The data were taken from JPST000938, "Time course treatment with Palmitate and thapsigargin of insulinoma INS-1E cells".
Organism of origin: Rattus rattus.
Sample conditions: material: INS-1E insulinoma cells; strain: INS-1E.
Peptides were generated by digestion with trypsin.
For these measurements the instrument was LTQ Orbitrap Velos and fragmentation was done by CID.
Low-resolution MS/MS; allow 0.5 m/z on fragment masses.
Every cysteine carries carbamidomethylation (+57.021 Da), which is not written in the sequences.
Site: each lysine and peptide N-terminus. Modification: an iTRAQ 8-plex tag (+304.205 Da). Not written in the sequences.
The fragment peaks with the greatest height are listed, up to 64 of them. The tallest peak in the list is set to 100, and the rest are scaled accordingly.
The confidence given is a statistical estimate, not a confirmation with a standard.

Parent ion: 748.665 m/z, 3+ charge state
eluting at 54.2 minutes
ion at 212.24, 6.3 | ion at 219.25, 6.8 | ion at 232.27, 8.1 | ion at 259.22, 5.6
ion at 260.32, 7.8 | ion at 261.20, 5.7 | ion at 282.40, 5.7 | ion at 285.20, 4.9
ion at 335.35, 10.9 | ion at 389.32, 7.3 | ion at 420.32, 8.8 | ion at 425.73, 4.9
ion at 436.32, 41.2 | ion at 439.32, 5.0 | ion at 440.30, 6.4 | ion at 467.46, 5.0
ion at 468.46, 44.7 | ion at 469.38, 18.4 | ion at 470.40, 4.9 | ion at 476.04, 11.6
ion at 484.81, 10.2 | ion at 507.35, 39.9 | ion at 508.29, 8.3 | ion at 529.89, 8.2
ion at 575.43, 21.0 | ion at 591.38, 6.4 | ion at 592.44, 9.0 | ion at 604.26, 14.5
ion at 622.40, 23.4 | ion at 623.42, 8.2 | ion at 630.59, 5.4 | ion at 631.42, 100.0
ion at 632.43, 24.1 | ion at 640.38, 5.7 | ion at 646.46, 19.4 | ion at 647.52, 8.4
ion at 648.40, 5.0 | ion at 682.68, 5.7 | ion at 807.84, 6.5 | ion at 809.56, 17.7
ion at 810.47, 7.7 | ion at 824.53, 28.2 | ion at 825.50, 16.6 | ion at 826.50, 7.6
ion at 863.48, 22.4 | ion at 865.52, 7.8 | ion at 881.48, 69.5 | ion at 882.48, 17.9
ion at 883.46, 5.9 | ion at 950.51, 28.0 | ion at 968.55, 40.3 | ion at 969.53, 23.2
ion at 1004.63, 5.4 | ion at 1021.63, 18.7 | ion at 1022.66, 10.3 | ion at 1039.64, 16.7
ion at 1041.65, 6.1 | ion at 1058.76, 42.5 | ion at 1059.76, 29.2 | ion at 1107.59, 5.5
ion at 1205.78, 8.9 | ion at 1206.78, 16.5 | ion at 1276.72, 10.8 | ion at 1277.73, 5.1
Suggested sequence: YYPSGDAFASGSDDATCR, probability 99%
Modifications: only the fixed ones
Molecular formula: C88[13C]7H138N25[15N]O35S
Monoisotopic mass: 2242.9744 Da
Matched intensity: 70%
Cleavages seen: 11 of 17
Annotated peaks:
  335.35 y2
  436.32 y3
  507.35 y4
  622.40 y5
  824.53 y7
  881.48 y8
  968.55 y9
  484.81 y9^2+
  1039.64 y10
  468.46 b1
  631.42 b2
  1058.76 b7
  529.89 b7^2+
  1205.78 b8
  1276.72 b9
  682.68 b10^2+
  863.48 y8-18
  950.51 y9-18
  476.04 y9-18^2+
  469.38 b1 M+1
  508.29 y4 M+1
  623.42 y5 M+1
  632.43 b2 M+1
  825.50 y7 M+1
  882.48 y8 M+1
  969.53 y9 M+1
  1059.76 b7 M+1
  1277.73 b9 M+1